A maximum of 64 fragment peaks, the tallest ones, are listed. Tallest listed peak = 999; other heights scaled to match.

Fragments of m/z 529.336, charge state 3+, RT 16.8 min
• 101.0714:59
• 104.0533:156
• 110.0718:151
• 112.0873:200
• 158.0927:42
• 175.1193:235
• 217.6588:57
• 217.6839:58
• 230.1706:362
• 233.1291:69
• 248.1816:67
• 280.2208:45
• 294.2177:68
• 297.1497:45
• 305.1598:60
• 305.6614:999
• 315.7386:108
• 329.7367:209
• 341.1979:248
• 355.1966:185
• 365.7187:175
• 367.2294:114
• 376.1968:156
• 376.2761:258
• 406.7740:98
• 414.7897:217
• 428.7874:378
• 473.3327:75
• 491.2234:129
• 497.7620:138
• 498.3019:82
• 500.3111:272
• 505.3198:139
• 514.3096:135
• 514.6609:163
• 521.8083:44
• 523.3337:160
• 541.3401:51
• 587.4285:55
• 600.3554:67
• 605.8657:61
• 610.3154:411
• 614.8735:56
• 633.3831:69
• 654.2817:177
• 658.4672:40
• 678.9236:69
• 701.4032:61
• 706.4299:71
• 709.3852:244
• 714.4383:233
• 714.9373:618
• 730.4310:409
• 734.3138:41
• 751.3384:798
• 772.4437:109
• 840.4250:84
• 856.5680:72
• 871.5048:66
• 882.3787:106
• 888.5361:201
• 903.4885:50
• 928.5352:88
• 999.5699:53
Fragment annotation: {"y1": 376.28, "y2": 505.32, "y3": 633.38, "y4": 730.43, "y4(2+)": 365.72, "y6": 928.54, "y7": 999.57, "b1": 587.43, "b1(2+)": 294.22, "b2": 658.47, "b2(2+)": 329.74, "b4": 856.57, "b4(2+)": 428.79, "b6(2+)": 541.34, "b7(2+)": 605.87, "precursor-18(3+)": 523.33, "Imm-Q": 101.07, "intact tag": 230.17}
Suggested sequence: (tmt)-K(tmt)APTPQEK(tmt), 0.99
Share of listed intensity explained: 26% | Bond coverage: 6 of 7 | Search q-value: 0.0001 | Source protein: General transcription factor IIF subunit 1 (Gtf2f1, Q6AY96) | Location: 328-335 | Organism: Rattus norvegicus | Residues the ladder does not order: P3-T4

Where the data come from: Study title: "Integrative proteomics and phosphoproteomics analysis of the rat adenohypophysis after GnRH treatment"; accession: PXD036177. The biological material was derived from Rattus norvegicus. Sample conditions: material: adenohypophysis; multiplexed conditions: negative control and GnRH (gonadorelin) treated. Enzyme used for proteolysis: trypsin. Instrument and fragmentation method: Q Exactive HF, HCD.